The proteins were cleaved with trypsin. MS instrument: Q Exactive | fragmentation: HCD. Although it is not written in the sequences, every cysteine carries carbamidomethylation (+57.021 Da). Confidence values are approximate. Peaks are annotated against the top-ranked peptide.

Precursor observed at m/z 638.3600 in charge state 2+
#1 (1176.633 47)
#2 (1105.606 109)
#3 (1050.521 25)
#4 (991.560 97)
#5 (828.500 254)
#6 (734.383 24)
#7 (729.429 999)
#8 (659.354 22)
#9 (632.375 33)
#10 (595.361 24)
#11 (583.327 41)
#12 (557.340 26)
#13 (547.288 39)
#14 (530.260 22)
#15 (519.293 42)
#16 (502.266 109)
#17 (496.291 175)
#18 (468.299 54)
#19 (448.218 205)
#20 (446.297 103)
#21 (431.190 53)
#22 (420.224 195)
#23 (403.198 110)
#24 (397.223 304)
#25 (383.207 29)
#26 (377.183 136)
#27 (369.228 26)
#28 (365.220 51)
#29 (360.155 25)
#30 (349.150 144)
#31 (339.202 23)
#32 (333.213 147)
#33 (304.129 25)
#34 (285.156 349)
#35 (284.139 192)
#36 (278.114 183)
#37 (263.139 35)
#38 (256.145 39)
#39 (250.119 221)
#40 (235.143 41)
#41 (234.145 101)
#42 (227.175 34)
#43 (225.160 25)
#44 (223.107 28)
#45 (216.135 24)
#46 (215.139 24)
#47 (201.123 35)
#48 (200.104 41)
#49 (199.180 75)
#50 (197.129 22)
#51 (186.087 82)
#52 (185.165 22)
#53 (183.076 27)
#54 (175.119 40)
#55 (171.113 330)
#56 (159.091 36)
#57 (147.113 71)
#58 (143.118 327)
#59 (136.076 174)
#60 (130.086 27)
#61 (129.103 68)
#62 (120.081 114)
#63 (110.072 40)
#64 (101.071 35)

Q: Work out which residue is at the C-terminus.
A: K (lysine).

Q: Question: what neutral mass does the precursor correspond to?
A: 1274.705 Da, the result of (m/z minus 1.00728) times 2.

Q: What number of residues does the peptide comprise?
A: Residues: 11.

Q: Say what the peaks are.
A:
| m/z | ion |
|---|---|
| 147.11 | y_1 |
| 234.15 | y_2 |
| 333.21 | y_3 |
| 446.30 | y_4 |
| 632.38 | y_5 |
| 729.43 | y_6 |
| 365.22 | y_6^2 |
| 828.50 | y_7 |
| 991.56 | y_8 |
| 1105.61 | y_9 |
| 1176.63 | y_10 |
| 171.11 | b_2 |
| 285.16 | b_3 |
| 448.22 | b_4 |
| 547.29 | b_5 |
| 129.10 | y_1-H2O |
| 130.09 | y_1-NH3 |
| 216.14 | y_2-H2O |
| 431.19 | b_4-NH3 |
| 530.26 | b_5-NH3 |
| 143.12 | a_2 |
| 420.22 | a_4 |
| 519.29 | a_5 |
| 186.09 | int(AN) |
| 197.13 | int(VP) |
| 235.14 | int(YV-CO) |
| 250.12 | int(NY-CO) |
| 256.15 | int(PW-CO) |
| 263.14 | int(YV) |
| 278.11 | int(NY) |
| 284.14 | int(PW) |
| 349.15 | int(ANY) |
| 377.18 | int(NYV) |
| 383.21 | int(VPW) |
| 397.22 | int(PWI) |
| 496.29 | int(VPWI) |
| 583.33 | int(PWIVS) |
| 136.08 | immonium Y |
| 159.09 | immonium W |

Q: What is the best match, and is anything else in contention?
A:
1. VANYVPWIVSK [0.99]

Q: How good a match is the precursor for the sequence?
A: Calculated m/z: 638.3584; error: +2.5 ppm.

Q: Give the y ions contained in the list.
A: y1, y2, y3, y4, y5, y6, y7, y8, y9 and y10.

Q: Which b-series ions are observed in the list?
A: b2, b3, b4 and b5.